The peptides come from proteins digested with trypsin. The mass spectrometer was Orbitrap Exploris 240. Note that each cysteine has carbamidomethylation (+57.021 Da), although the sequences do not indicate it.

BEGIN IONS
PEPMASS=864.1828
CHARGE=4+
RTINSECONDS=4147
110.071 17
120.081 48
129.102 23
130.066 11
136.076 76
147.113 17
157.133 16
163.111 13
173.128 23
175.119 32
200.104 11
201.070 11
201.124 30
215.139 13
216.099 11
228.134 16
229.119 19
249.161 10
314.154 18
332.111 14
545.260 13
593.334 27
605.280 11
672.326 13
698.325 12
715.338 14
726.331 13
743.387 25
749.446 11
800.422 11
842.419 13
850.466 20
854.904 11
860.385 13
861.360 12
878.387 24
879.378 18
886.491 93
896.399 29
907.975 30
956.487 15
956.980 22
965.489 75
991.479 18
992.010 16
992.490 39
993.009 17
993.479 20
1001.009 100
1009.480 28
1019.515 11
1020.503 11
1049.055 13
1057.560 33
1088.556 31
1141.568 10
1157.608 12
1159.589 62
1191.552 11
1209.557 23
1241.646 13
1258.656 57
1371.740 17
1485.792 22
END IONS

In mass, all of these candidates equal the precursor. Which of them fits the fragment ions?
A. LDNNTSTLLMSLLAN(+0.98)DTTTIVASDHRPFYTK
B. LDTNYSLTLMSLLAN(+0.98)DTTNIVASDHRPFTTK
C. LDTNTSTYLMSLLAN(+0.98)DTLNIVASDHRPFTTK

C

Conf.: 0.99
Matched peaks: 147.113 y1; 593.334 y5; 886.491 y7; 1088.556 y9; 1159.589 y10; 1258.656 y11; 1371.740 y12; 1485.792 y13; 743.387 y13++; 850.466 y15++; 907.975 y16++; 965.489 y17++; 1001.009 y18++; 1057.560 y19++; 1157.608 y21++; 229.119 b2; 545.260 b5; 896.399 b8; 1009.480 b9; 129.102 y1-H2O; 1141.568 y10-H2O; 1241.646 y11-NH3; 956.487 y17-H2O++; 956.980 y17-NH3++; 992.010 y18-H2O++; 992.490 y18-NH3++; 715.338 b7-H2O; 878.387 b8-H2O; 879.378 b8-NH3; 991.479 b9-H2O; 1209.557 b11-H2O; 201.124 a2; 215.139 internal-TL; 216.099 internal-TN; 228.134 internal-LN; 332.111 internal-N(+0.98)DT; 110.071 Imm-H; 120.081 Imm-F; 136.076 Imm-Y